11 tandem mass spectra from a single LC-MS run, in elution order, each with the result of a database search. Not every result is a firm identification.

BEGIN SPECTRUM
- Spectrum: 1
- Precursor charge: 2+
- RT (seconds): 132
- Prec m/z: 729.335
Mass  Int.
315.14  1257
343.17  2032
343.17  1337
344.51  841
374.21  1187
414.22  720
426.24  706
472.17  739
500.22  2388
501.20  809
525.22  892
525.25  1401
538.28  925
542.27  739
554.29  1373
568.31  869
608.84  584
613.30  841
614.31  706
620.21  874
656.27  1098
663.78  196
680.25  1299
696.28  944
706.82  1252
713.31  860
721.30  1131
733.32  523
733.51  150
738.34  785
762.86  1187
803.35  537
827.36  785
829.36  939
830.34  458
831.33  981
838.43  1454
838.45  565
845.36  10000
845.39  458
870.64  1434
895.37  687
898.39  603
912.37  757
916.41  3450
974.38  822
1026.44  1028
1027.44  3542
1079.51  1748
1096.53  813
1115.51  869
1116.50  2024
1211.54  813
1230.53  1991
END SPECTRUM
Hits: no confident match
Measured neutral mass: 1456.655 Da

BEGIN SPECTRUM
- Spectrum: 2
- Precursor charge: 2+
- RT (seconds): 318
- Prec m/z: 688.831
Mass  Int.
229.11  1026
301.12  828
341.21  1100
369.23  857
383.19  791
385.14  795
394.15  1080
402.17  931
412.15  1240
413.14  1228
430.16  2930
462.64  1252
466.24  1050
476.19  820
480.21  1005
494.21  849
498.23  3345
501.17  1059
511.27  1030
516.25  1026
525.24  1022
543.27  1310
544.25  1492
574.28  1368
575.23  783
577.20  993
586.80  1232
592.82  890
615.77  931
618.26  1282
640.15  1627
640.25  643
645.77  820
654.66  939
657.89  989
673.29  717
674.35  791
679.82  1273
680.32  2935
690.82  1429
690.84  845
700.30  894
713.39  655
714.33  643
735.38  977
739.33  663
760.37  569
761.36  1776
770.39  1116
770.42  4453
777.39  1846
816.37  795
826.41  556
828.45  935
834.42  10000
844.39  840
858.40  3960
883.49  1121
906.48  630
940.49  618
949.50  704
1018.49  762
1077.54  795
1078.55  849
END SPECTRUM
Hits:
1. GENEIGNNM(ox)AALK | fair
Measured neutral mass: 1375.647 Da
Fragment matches: [(777.39, "y7"), (834.42, "y8"), (301.12, "b3"), (430.16, "b4"), (713.39, "y7-64"), (760.37, "y7-17"), (883.49, "y9-64"), (586.80, "y11-18^2"), (412.15, "b4-18"), (525.24, "b5-18"), (679.82, "precursor-18^2"), (680.32, "precursor-17^2")]

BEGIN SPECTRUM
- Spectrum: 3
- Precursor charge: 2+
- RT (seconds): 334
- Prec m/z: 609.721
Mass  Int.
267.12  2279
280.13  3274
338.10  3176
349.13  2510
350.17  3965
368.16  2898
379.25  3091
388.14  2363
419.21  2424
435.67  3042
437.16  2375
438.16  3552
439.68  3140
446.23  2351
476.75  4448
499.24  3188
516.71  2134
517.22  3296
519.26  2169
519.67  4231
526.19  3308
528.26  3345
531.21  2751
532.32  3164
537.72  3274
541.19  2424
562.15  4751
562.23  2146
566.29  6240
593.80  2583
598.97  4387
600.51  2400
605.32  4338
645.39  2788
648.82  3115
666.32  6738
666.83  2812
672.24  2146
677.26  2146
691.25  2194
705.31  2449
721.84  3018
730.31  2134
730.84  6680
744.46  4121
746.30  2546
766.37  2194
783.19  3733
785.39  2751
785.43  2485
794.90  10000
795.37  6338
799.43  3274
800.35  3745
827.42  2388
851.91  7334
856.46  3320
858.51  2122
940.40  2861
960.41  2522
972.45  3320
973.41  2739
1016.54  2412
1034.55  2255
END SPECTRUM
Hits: unassigned
Measured neutral mass: 1217.427 Da

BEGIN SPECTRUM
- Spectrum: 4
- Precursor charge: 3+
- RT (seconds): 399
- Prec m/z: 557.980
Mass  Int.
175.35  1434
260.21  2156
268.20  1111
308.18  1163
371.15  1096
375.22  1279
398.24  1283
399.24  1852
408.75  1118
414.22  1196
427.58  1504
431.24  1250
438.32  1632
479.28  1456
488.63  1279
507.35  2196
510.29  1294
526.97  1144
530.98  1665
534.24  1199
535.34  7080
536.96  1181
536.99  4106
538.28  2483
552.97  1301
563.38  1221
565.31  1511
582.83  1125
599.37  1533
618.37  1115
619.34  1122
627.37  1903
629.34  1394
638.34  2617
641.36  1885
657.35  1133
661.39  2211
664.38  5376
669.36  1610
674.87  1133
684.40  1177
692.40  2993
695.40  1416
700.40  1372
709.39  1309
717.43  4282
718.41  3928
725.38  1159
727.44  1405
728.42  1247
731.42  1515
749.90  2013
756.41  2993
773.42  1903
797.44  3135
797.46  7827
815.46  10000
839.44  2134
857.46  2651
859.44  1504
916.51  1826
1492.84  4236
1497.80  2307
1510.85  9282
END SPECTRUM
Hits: no confident match
Measured neutral mass: 1670.918 Da

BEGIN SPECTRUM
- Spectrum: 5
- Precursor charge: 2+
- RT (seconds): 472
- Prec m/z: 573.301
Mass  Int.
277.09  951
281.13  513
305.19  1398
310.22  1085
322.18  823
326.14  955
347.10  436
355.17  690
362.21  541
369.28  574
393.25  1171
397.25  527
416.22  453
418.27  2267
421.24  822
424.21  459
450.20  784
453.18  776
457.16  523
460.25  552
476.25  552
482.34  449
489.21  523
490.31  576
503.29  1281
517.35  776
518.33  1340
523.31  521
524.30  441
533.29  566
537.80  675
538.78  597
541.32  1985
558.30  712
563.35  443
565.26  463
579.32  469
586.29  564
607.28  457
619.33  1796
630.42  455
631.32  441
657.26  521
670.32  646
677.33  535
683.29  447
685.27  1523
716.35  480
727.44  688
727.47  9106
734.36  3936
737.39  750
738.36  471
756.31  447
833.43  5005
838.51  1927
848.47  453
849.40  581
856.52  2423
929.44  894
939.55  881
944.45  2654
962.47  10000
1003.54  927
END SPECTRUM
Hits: unidentified
Measured neutral mass: 1144.587 Da

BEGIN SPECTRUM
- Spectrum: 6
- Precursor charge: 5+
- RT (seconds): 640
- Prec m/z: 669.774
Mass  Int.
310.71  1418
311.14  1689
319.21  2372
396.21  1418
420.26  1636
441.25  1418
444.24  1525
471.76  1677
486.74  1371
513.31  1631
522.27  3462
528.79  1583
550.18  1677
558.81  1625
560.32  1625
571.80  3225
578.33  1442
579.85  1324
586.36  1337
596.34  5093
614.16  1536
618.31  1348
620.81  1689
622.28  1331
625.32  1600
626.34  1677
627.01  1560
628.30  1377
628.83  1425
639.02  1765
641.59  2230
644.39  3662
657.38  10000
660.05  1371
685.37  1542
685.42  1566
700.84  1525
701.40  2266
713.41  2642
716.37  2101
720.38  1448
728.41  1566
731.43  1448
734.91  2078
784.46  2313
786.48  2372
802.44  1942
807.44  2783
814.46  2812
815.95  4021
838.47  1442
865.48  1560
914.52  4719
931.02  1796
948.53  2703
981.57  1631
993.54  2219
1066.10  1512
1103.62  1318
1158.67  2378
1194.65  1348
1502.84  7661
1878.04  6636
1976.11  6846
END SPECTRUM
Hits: unassigned
Measured neutral mass: 3343.834 Da

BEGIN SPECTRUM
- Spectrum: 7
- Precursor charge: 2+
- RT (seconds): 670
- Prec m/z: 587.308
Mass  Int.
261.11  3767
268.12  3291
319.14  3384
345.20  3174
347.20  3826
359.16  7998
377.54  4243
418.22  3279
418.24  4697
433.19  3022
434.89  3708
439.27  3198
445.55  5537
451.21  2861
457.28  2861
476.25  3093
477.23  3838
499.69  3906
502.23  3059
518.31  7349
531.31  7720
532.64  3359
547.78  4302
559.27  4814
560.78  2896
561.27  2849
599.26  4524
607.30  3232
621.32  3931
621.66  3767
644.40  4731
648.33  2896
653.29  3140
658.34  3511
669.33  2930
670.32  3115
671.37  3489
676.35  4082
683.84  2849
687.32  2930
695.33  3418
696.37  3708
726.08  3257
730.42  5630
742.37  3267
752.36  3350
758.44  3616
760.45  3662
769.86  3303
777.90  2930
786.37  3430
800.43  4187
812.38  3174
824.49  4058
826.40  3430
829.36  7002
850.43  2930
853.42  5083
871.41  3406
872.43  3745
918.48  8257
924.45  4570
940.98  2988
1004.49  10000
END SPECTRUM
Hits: no peptide assigned
Measured neutral mass: 1172.601 Da

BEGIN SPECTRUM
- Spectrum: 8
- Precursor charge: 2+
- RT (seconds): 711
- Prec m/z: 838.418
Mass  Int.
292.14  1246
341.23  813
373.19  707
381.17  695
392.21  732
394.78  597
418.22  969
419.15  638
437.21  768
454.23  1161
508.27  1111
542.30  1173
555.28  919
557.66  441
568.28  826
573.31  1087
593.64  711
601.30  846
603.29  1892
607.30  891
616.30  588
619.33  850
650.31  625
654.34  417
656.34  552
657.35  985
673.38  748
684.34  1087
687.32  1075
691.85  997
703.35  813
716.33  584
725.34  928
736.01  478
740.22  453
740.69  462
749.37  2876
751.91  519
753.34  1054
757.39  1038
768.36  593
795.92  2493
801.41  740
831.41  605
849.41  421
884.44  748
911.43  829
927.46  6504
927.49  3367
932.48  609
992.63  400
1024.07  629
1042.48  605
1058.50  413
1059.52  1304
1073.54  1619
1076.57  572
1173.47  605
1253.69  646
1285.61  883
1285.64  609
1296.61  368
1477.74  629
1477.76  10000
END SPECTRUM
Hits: none found
Measured neutral mass: 1674.821 Da

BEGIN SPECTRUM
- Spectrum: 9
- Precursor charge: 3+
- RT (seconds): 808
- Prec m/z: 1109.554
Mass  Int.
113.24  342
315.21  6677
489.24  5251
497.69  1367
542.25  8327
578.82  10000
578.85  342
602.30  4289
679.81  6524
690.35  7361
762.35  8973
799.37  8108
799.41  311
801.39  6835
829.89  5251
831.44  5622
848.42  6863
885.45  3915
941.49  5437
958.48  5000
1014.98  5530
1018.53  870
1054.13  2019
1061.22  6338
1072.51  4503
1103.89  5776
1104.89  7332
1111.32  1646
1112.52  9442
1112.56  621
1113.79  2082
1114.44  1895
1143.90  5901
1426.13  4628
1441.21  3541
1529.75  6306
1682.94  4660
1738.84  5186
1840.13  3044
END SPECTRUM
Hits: no reliable match
Measured neutral mass: 3325.640 Da

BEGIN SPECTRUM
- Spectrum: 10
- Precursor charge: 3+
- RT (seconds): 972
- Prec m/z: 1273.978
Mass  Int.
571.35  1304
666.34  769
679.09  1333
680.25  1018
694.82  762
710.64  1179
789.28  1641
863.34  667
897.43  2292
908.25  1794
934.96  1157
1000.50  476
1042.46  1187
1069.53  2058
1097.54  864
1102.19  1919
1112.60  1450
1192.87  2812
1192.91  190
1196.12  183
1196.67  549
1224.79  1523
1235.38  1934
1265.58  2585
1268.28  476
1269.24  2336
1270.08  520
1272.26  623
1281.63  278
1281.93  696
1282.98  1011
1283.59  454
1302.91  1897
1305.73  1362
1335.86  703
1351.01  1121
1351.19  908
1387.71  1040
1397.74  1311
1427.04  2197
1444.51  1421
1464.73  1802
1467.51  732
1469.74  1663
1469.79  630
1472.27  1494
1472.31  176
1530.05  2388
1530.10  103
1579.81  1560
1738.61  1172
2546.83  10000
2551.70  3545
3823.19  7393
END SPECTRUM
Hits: no confident match
Measured neutral mass: 3818.912 Da

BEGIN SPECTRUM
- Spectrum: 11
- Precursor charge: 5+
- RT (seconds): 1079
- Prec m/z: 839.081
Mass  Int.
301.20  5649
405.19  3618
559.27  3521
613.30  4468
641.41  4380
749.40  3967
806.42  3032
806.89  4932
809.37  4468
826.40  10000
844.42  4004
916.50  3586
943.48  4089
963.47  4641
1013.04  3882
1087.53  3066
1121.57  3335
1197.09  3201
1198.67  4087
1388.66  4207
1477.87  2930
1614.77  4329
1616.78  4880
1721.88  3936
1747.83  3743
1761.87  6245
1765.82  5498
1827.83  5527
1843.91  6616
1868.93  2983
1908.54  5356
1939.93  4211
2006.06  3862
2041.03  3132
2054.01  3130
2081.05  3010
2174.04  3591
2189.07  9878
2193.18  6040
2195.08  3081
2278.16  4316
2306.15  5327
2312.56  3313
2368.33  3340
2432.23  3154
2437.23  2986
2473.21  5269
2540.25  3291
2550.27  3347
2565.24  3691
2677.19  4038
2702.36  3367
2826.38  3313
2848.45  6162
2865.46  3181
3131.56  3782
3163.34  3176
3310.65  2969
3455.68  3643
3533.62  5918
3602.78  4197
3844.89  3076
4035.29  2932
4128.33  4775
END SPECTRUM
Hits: none found
Measured neutral mass: 4190.369 Da

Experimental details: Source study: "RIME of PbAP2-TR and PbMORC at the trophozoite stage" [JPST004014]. This one is from Plasmodium berghei. Recorded for this sample: material: parasites from infected mouse whole blood; time: 12 h post infection (trophozoite stage); extract: anti-GFP chromatin immunoprecipitation (RIME). The protease here was trypsin.